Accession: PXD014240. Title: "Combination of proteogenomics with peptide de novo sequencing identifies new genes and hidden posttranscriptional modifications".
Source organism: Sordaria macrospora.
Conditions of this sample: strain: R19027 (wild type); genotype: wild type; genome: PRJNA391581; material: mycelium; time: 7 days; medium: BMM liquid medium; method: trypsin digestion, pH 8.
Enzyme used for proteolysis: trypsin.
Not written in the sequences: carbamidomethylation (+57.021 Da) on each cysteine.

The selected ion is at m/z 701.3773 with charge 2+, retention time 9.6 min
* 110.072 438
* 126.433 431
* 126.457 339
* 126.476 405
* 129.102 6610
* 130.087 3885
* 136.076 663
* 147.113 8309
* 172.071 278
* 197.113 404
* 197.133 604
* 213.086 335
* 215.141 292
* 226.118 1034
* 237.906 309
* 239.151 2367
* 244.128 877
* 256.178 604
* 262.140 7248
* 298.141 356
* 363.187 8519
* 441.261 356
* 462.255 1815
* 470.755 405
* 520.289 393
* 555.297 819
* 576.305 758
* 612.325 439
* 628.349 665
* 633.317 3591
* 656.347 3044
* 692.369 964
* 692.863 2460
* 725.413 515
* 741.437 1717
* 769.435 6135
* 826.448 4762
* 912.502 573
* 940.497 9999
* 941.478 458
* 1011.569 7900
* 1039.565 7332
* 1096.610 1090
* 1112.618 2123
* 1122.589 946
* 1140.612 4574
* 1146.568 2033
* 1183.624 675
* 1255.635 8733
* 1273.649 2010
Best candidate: VRANNTLGNVTDK
Assignment confidence: 99%
Elemental formula: C57H100N20O21
Bond coverage: 10 of 12
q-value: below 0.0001
From protein: Histone H1 (SMACR_05926, A0A8S8ZTV5)
Residues: 67-79
Species: Sordaria macrospora
Observed mass: 1400.740 Da
Ion assignments: 940.50 [b9], 1255.64 [b12], 363.19 [y3], 147.11 [y1], 1011.57 [a10], 1039.57 [b10], 262.14 [y2], 129.10 [y1-H2O], 769.44 [b7], 826.45 [b8], 1140.61 [b11], 130.09 [y1-NH3], 633.32 [y6], 656.35 [b6], 692.86 [precursor-NH3++], 239.15 [b2-NH3], 1112.62 [a11], 1146.57 [y11], 462.26 [y4], 741.44 [a7], 692.37 [precursor-H2O++], 1122.59 [b11-H2O], 244.13 [y2-H2O], 555.30 [b5], 576.31 [y5], 628.35 [a6], 256.18 [b2], 912.50 [a9], 470.76 [b9++], 520.29 [b10++], 441.26 [b4], 215.14 [int(TL)], 172.07 [int(GN)]